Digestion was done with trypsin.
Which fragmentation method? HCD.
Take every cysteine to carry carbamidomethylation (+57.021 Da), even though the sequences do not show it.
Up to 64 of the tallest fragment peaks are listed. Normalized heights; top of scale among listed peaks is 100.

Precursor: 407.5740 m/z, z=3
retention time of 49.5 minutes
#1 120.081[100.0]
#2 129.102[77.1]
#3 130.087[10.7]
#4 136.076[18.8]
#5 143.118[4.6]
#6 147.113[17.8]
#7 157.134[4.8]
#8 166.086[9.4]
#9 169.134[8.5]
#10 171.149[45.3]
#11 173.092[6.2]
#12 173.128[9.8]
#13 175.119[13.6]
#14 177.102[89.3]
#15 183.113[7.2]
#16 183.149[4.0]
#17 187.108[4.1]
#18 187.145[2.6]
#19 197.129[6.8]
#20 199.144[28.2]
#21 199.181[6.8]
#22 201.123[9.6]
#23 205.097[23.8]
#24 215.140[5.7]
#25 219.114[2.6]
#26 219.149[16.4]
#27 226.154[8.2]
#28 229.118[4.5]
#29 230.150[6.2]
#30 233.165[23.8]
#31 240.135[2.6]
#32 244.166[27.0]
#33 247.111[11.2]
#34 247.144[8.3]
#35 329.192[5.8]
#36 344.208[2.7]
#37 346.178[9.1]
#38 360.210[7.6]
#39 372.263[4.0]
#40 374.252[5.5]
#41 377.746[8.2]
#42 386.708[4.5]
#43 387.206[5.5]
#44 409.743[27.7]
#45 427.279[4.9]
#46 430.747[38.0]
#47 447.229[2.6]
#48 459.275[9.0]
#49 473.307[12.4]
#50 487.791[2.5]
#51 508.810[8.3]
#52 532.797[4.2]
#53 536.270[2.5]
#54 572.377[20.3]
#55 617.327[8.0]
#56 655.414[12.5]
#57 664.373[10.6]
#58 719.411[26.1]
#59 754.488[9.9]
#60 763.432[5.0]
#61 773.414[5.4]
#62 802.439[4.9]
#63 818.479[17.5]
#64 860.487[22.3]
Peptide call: GFVVVM[Oxidation]VTKPK
Conf.: confident, 99%
Other candidates: none found
Modifications: oxidation on M6
Theoretical neutral mass: 1219.6999 Da
Cleavages seen: 9 of 10
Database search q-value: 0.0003
Observed mass: 1219.700 Da
Assigned peaks: 120.08 immonium F, 129.10 y1-H2O, 130.09 y1-NH3, 147.11 y1, 171.15 int VV-CO, 173.13 int VT-CO, 177.10 a2, 183.11 int VT-H2O, 199.14 int VV, 201.12 int VT, 205.10 b2, 219.11 int VM[Oxidation]-CO, 219.15 int FV-CO, 226.15 y2-H2O, 230.15 int TK, 244.17 y2, 247.11 int VM[Oxidation], 247.14 int FV, 346.18 int VVM[Oxidation], 360.21 y6(2+), 372.26 y3, 377.75 y7-CH4SO(2+), 409.74 y7(2+), 427.28 y8-CH4SO(2+), 447.23 int VM[Oxidation]VT, 459.28 y8(2+), 473.31 y4, 508.81 y9(2+), 572.38 y5, 655.41 y6-CH4SO, 719.41 y6, 818.48 y7